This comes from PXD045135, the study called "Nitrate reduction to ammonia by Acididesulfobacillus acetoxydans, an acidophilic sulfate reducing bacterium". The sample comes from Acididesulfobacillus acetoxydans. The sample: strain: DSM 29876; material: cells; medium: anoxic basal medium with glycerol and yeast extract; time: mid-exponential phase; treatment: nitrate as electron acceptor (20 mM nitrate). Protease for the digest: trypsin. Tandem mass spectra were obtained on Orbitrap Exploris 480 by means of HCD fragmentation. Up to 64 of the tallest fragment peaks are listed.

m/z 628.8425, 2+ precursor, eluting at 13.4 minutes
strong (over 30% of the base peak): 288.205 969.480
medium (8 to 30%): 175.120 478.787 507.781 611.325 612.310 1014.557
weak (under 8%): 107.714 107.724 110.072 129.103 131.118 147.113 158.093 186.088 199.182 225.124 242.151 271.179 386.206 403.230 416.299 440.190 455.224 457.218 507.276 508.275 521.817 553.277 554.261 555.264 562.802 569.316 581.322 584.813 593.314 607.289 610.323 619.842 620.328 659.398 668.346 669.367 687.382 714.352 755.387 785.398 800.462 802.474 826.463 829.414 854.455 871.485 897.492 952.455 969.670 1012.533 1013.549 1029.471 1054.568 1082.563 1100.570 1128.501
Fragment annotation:
ion	m/z
a2	158.093
y1	175.120
b2	186.088
y2-NH3	271.179
y2	288.205
y3-NH3	386.206
y3	403.230
b4-NH3	440.190
b4	457.218
y8++	478.787
b5-NH3	553.277
y10-NH3++	584.813
y10++	593.314
p-H2O++	619.842
p-NH3++	620.328
y6-H2O	669.367
y6	687.382
b7	755.387
y7	800.462
b8	854.455
b9-NH3	952.455
b9	969.480
y9-NH3	1054.568
b10	1082.563
Proposed peptide: ANDRIGQVDLR
Probability: 0.99
Molecular formula: C51H89N19O18
Mass error: +5.7 ppm
Explained intensity: 65%
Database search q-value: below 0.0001
Organism: Acididesulfobacillus acetoxydans
Neutral mass: 1255.670 Da
Stretches of unproven order: G6-Q7